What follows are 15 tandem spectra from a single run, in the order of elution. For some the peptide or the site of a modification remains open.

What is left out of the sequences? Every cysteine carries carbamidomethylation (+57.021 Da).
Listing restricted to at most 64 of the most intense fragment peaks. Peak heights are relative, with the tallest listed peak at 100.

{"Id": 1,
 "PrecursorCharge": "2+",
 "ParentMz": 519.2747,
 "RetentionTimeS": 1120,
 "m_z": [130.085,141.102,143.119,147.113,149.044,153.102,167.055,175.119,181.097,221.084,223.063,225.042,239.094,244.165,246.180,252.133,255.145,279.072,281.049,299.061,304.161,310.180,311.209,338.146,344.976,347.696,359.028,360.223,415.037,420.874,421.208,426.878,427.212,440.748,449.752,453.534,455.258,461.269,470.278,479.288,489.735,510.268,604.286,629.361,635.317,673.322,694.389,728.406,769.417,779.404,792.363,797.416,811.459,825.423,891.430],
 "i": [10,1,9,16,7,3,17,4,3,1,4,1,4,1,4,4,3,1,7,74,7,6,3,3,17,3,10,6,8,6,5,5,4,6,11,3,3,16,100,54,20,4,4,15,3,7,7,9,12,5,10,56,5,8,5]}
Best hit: FVLCGTNVK 0.25
Peak labels:
- 130.085: y1-NH3
- 147.113: y1
- 246.180: y2
- 360.223: b3
- 461.269: y4
- 510.268: parent-H2O^2+
- 792.363: b7
- 891.430: b8

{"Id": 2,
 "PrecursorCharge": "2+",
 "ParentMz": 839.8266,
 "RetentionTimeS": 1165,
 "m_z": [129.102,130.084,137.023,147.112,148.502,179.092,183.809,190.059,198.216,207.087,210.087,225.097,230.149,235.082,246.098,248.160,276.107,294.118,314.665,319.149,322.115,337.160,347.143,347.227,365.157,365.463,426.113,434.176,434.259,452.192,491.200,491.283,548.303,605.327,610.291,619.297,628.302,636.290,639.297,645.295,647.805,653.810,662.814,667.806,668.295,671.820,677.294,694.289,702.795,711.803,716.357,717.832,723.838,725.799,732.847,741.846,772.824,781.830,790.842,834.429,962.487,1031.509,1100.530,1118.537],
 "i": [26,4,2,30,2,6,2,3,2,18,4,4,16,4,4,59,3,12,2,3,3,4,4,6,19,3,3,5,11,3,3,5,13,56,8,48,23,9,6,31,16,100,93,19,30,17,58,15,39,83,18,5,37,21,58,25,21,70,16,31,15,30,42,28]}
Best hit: ASS(ph)HSS(ph)QTQGGGSVTK 0.80 / AS(ph)SHSS(ph)QTQGGGSVTK 0.10 / ASS(ph)HS(ph)SQTQGGGSVTK 0.05
These differ only in where the modification sits.
Source protein: Prelamin-A/C (LMNA, P02545); Species: Homo sapiens
Peak labels (top candidate):
- 129.102: y1-H2O
- 147.112: y1
- 207.087: internal HS-H2O
- 225.097: internal HS
- 230.149: y2-H2O
- 248.160: y2
- 347.227: y3
- 365.157: b4-H3PO4
- 434.259: y4
- 452.192: b5-H3PO4
- 491.283: y5
- 548.303: y6
- 605.327: y7
- 628.302: y13-H3PO4^2+
- 677.294: y13^2+
- 711.803: y14-H3PO4^2+
- 716.357: y8-NH3
- 790.842: parent-H3PO4^2+
- 834.429: y9
- 962.487: y10
- 1031.509: y11-H3PO4
- 1118.537: y12-H3PO4

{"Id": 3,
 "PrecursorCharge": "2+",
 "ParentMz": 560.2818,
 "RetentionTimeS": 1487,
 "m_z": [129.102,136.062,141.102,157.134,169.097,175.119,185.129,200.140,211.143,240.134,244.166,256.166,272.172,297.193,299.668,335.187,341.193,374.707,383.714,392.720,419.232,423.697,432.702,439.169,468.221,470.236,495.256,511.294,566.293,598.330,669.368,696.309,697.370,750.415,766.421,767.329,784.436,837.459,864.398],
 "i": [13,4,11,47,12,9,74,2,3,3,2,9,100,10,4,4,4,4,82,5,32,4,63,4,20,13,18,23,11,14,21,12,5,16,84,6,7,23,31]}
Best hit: not identified

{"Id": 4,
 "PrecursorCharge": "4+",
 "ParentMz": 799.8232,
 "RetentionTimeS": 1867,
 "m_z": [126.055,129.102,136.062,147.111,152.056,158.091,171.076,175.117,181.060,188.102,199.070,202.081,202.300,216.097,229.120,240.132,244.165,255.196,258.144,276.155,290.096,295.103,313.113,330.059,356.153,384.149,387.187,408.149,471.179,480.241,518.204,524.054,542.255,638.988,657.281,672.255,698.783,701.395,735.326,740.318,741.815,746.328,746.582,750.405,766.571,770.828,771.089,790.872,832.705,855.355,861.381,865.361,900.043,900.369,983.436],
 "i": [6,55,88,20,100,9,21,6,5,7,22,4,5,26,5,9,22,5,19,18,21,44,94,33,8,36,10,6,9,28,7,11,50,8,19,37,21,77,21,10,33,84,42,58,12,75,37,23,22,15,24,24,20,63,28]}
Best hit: QSNASS(ph)DVEVEEKETSVSKEDT(ph)DHEEK 0.15 / QSNASS(ph)DVEVEEKETSVS(ph)KEDTDHEEK 0.15 / QSNAS(ph)SDVEVEEKETSVSKEDT(ph)DHEEK 0.10 / QSNAS(ph)SDVEVEEKETSVS(ph)KEDTDHEEK 0.10
These differ only in where the modification sits.
Peak labels (top candidate):
- 129.102: y1-H2O
- 147.111: y1
- 188.102: a2
- 199.070: b2-NH3
- 216.097: b2
- 258.144: y2-H2O
- 276.155: y2
- 313.113: b3-NH3
- 384.149: b4-NH3
- 387.187: y3-H2O
- 471.179: b5-NH3
- 542.255: y4
- 657.281: y5
- 672.255: b7-H3PO4
- 698.783: y11^2+
- 740.318: y6-H3PO4
- 900.369: b9-H3PO4

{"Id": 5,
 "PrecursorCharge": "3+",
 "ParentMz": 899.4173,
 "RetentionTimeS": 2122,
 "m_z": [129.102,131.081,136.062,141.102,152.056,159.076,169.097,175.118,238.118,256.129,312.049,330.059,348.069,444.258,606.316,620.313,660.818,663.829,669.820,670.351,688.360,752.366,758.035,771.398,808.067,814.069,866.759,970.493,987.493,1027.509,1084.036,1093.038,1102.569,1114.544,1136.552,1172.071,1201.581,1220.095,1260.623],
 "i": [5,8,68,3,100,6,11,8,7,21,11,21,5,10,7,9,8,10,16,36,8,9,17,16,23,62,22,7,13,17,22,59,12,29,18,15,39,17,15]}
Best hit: SAPASPNHAGVLSAHSSGAQTPES(ph)LSR 0.50 / SAPASPNHAGVLSAHSSGAQTPESLS(ph)R 0.40 / SAPASPNHAGVLSAHSSGAQT(ph)PESLSR 0.05
These differ only in where the modification sits.
Source protein: Forkhead box protein K2 (FOXK2, Q01167); Species: Homo sapiens
Peak labels (top candidate):
- 131.081: a2
- 141.102: internal AP-CO
- 159.076: b2
- 169.097: internal AP
- 175.118: y1
- 238.118: b3-H2O
- 256.129: b3
- 444.258: y4-H3PO4
- 669.820: y13-H3PO4^2+
- 670.351: y6-H3PO4
- 771.398: y7-H3PO4
- 866.759: parent-H3PO4^3+
- 970.493: y9-H3PO4
- 987.493: y20-H3PO4^2+
- 1027.509: y10-H3PO4
- 1093.038: y22-H3PO4^2+
- 1102.569: b12
- 1114.544: y11-H3PO4
- 1136.552: y23-H3PO4^2+
- 1172.071: y24-H3PO4^2+
- 1201.581: y12-H3PO4
- 1260.623: b14

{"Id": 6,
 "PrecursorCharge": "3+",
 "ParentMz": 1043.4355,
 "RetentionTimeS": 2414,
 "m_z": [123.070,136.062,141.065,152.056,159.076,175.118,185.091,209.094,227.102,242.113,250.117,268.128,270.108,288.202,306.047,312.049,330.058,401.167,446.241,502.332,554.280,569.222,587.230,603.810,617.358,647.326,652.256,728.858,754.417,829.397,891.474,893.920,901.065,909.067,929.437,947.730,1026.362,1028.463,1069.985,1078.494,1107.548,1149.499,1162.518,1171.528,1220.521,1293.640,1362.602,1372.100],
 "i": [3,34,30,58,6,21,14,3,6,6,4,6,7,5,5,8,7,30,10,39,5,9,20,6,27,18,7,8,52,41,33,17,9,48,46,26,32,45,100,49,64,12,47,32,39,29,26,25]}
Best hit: GTEPSTDGETS(ph)EAESNYSVSEHHDTILR 0.75 / GTEPS(ph)TDGETSEAESNYSVSEHHDTILR 0.10 / GTEPST(ph)DGETSEAESNYSVSEHHDTILR 0.05 / GTEPSTDGET(ph)SEAESNYSVSEHHDTILR 0.05
These differ only in where the modification sits.
Source protein: Deoxynucleotidyltransferase terminal-interacting protein 2 (DNTTIP2, Q5QJE6); Species: Homo sapiens
Peak labels (top candidate):
- 141.065: b2-H2O
- 159.076: b2
- 175.118: y1
- 185.091: internal PS
- 227.102: internal EP
- 270.108: b3-H2O
- 288.202: y2
- 401.167: internal PSTD
- 446.241: y7^2+
- 502.332: y4
- 554.280: y9^2+
- 587.230: internal PSTDGE
- 603.810: y10^2+
- 617.358: y5
- 647.326: y11^2+
- 728.858: y12^2+
- 754.417: y6
- 829.397: y14^2+
- 891.474: y7
- 893.920: y15^2+
- 929.437: y16^2+
- 947.730: y25^3+
- 1028.463: y18-H3PO4^2+
- 1107.548: y9
- 1293.640: y11
- 1372.100: y25-H3PO4^2+

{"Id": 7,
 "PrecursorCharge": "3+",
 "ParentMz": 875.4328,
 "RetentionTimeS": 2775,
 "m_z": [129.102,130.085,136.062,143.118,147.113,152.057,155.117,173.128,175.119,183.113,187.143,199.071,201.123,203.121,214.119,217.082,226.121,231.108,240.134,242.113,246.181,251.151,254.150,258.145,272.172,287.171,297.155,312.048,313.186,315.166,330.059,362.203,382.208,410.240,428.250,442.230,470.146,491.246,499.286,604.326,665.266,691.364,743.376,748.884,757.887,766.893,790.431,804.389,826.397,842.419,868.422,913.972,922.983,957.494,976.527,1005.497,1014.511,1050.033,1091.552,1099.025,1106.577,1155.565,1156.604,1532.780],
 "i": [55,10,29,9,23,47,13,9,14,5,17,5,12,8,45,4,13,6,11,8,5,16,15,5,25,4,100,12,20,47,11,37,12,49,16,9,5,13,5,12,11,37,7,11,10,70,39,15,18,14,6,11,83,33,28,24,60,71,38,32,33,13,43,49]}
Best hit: unassigned

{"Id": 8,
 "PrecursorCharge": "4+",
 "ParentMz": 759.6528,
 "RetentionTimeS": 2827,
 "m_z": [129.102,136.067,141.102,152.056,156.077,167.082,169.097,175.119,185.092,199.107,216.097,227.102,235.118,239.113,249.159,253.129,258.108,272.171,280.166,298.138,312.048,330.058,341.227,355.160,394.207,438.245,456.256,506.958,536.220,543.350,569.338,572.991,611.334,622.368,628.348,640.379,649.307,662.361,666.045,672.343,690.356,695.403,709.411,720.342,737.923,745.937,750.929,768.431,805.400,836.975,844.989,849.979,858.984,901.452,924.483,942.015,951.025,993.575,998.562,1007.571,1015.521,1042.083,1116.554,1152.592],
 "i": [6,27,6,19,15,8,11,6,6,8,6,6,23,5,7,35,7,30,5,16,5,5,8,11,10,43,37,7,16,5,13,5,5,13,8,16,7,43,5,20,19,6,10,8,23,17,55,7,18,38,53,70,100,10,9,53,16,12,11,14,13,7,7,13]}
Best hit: ALRPPHGPPRPGALTPTPSLSSQALPS(ph)PR 0.55 / ALRPPHGPPRPGALTPTPSLSS(ph)QALPSPR 0.15 / ALRPPHGPPRPGALTPTPSLS(ph)SQALPSPR 0.10
These differ only in where the modification sits.
Source protein: Endothelial cell-selective adhesion molecule (ESAM, Q96AP7); Species: Homo sapiens
Peak labels (top candidate):
- 167.082: internal PS-H2O
- 175.119: y1
- 185.092: internal PS
- 199.107: internal TP
- 216.097: internal SQ
- 235.118: internal PH
- 272.171: y2
- 341.227: b3
- 438.245: y4-H3PO4
- 506.958: b15^3+
- 536.220: y4
- 572.991: b17^3+
- 611.334: y12-H3PO4^2+
- 622.368: y6-H3PO4
- 649.307: y5
- 709.411: b14^2+
- 720.342: y6
- 750.929: b15-H2O^2+
- 849.979: b17-H2O^2+
- 858.984: b17^2+
- 924.483: y9-H3PO4
- 942.015: b19-H2O^2+
- 951.025: b19^2+
- 998.562: b20-H2O^2+
- 1007.571: b20^2+
- 1042.083: b21-H2O^2+

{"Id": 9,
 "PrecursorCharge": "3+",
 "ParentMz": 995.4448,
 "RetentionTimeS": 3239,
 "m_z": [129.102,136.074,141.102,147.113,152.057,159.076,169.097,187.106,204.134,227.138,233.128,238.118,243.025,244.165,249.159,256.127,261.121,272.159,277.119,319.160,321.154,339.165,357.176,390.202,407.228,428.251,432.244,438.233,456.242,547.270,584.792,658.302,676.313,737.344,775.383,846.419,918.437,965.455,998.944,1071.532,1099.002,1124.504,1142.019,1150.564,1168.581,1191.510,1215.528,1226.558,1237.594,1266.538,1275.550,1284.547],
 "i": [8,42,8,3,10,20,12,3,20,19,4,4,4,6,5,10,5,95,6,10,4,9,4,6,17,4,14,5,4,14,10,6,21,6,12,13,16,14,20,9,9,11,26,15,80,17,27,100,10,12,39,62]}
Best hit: no reliable match

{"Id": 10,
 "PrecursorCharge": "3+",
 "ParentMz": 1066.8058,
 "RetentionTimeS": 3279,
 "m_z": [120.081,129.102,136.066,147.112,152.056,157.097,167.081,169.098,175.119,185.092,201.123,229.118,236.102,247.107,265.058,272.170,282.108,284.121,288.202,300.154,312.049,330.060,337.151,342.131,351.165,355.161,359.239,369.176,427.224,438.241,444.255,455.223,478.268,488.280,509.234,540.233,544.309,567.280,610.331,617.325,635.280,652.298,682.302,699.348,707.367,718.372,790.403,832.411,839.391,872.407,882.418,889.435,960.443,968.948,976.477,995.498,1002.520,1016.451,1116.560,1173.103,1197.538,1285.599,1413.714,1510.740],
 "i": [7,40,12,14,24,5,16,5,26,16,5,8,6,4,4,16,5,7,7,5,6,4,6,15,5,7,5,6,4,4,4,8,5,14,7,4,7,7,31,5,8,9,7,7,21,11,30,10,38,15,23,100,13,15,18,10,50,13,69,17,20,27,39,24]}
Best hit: QEKPSS(ph)PSPMPSSTPS(ph)PSLNLGNTEEAIR 0.40 / QEKPSSPS(ph)PMPSSTPS(ph)PSLNLGNTEEAIR 0.30 / QEKPS(ph)SPSPMPSSTPS(ph)PSLNLGNTEEAIR 0.15
These differ only in where the modification sits.
Source protein: Caveolae-associated protein 2 (CAVIN2, O95810); Species: Homo sapiens
Peak labels (top candidate):
- 175.119: y1
- 185.092: b3-NH3^2+
- 201.123: internal SL
- 265.058: internal S(ph)P
- 288.202: y2
- 359.239: y3
- 369.176: b3-NH3
- 488.280: y4
- 617.325: y5
- 707.367: y13^2+
- 718.372: y6
- 790.403: y15-H3PO4^2+
- 832.411: y7
- 839.391: y15^2+
- 872.407: y8-NH3
- 889.435: y8
- 976.477: y19-H3PO4^2+
- 1002.520: y9
- 1116.560: y10
- 1413.714: y13

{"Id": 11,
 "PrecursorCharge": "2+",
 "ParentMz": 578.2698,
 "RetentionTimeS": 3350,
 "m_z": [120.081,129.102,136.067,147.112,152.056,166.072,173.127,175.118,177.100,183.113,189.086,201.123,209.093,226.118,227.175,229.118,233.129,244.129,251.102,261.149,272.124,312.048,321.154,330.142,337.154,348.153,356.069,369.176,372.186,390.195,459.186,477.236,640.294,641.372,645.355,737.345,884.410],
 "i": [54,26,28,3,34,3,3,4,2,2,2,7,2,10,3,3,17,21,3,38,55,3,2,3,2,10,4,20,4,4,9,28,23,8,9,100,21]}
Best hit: unknown

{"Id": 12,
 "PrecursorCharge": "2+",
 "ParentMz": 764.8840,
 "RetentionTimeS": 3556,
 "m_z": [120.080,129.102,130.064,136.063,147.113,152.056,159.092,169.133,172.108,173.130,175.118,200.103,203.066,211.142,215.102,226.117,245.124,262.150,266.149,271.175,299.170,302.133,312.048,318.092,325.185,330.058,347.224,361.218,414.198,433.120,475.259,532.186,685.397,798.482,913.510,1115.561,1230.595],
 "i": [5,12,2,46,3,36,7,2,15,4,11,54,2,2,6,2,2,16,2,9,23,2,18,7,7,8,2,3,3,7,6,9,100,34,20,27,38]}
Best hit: no confident match

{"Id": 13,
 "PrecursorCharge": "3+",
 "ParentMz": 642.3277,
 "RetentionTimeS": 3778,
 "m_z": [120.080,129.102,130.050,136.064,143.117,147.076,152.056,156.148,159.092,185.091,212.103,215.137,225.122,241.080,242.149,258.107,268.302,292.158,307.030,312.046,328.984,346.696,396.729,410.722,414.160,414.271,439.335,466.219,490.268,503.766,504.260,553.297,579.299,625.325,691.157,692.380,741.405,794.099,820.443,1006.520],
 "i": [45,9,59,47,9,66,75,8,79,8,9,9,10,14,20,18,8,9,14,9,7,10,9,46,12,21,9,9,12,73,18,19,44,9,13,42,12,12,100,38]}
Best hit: unassigned

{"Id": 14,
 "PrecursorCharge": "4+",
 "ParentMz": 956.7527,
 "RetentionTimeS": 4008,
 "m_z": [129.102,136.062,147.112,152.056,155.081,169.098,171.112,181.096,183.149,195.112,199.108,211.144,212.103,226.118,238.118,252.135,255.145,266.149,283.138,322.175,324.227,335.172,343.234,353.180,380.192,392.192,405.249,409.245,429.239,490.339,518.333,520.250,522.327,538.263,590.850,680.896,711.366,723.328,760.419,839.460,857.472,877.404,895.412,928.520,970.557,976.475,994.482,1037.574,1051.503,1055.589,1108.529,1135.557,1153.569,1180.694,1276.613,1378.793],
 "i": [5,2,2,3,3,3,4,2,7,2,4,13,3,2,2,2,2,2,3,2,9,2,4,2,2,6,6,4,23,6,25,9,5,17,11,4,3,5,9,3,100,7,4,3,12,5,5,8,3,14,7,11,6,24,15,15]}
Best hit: unknown

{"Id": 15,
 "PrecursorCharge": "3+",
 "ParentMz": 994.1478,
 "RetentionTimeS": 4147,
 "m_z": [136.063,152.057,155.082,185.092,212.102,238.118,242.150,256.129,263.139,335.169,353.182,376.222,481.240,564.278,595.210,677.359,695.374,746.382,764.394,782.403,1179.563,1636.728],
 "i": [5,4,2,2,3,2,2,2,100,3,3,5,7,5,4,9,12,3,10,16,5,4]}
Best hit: no peptide assigned

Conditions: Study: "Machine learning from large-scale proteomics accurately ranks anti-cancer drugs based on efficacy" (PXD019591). Source species: Homo sapiens. Experimental condition: material: cancer cell line. Protease for the digest: trypsin. Spectra from Q Exactive Plus.